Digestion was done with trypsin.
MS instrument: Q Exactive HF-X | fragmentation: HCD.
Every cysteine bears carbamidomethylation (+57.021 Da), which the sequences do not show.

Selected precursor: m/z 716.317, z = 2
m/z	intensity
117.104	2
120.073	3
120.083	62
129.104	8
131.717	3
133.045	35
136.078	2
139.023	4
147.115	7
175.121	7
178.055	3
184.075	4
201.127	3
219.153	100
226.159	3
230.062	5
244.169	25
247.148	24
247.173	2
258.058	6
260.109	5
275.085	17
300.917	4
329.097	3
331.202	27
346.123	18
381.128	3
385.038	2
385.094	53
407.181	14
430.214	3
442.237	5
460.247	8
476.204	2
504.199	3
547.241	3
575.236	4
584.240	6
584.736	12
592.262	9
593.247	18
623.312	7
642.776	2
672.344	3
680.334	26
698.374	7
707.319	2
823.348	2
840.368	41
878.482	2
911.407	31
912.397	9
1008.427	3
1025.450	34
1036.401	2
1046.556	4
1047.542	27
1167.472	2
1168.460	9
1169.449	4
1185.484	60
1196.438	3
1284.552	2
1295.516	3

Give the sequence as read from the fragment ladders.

The precursor's neutral mass is 1430.619 Da, given m/z 716.317 and charge 2+.

y series from the C-terminal end, starting value H2O + H+ (19.018):
y1 147.115: +128.097 = K
y2 244.169: +97.054 = P
y3 331.202: +87.033 = S
y4 460.247: +129.045 = E
y5 623.312: +163.065 = Y
y6 680.334: +57.022 = G
y7 840.368: +160.034 = C(+57.02)
y8 911.407: +71.039 = A
y9 1025.450: +114.043 = N
y10 1185.484: +160.034 = C(+57.02)
y11 1284.552: +99.068 = V
Remainder from the last y ion to MH+: 147.07 = F

From a start of one proton (1.007), the b ions read from the N-terminal end:
b2 247.148: +246.141 = a mass that would fit F + V
b3 407.181: +160.033 = C(+57.02)
b5 592.262: +185.081 = a mass that would fit A + N, or G + Q

Calculated mass 1430.596 Da; matched peptide FVCNACGYESPK.

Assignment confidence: high, 99%
Fragment ions: 120.083 immonium F, 129.104 y1-18, 133.045 immonium C(cam), 136.078 immonium Y, 147.115 y1, 219.153 a2, 226.159 y2-18, 244.169 y2, 247.148 b2, 260.109 int. VC, 275.085 int. CN, 331.202 y3, 346.123 int. CNA, 381.128 int. CGY, 407.181 b3, 442.237 y4-18, 460.247 y4, 504.199 b4-17, 575.236 b5-17, 584.240 y10-18^2, 584.736 y10-17^2, 592.262 b5, 593.247 y10^2, 623.312 y5, 642.776 y11^2, 680.334 y6, 823.348 y7-17, 840.368 y7, 911.407 y8, 1008.427 y9-17, 1025.450 y9, 1167.472 y10-18, 1168.460 y10-17, 1185.484 y10, 1284.552 y11